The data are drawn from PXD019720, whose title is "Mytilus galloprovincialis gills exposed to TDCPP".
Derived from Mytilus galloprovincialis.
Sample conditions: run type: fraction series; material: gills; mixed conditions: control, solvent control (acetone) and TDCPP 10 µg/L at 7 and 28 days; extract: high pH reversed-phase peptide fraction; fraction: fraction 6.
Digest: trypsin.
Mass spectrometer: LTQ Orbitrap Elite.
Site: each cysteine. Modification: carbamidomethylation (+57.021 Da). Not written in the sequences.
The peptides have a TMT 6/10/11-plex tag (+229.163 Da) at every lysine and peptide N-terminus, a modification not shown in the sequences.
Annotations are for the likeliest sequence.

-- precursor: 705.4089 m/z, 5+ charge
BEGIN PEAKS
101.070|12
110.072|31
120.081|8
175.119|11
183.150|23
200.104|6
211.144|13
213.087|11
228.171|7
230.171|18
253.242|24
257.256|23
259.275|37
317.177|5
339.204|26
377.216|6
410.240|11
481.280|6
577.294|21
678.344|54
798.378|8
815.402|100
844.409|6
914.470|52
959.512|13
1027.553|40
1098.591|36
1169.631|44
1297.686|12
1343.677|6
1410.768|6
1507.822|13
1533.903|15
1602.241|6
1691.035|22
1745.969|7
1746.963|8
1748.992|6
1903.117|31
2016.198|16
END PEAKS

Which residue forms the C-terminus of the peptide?
Residue: arginine (R).

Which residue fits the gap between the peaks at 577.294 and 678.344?
Peak-to-peak difference 101.050; matches threonine (T), residue mass 101.048.

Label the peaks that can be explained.
y1+ +R at 175.119; y3+ +TT at 377.216; y5+ +AE at 577.294; y6+ +T at 678.344; y7+ +H at 815.402; y8+ +V at 914.470; y9+ +L at 1027.553; y10+ +A at 1098.591; y11+ +A at 1169.631; y12+ +Q at 1297.686; y13+ +L at 1410.768; y14+ +P at 1507.822; b8+ at 1691.035; b10+ +PD at 1903.117; b11+ +I at 2016.198; y7-NH3+ at 798.378; internal IP-CO at 183.150; internal QA at 200.104; internal IP at 211.144; internal DP at 213.087; internal PLQ at 339.204; internal PLQA at 410.240; internal PLQAA at 481.280; imm. Q at 101.070; imm. H at 110.072; imm. F at 120.081; whole tag at 230.171

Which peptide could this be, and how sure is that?
KIEKFELDPDIPLQAALVHTAETTR
Match confidence: 99%
Lower-ranked matches: -

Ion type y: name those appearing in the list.
y1, y3, y5, y6, y7, y8, y9, y10, y11, y12, y13 and y14.

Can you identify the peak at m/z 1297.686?
The ion y12+ gives the peak at m/z 1297.686; it corresponds to the last 12 residues (QAALVHTAETTR), charge 1+.

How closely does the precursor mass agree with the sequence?
The computed m/z is 705.4086; the error is therefore +0.4 ppm.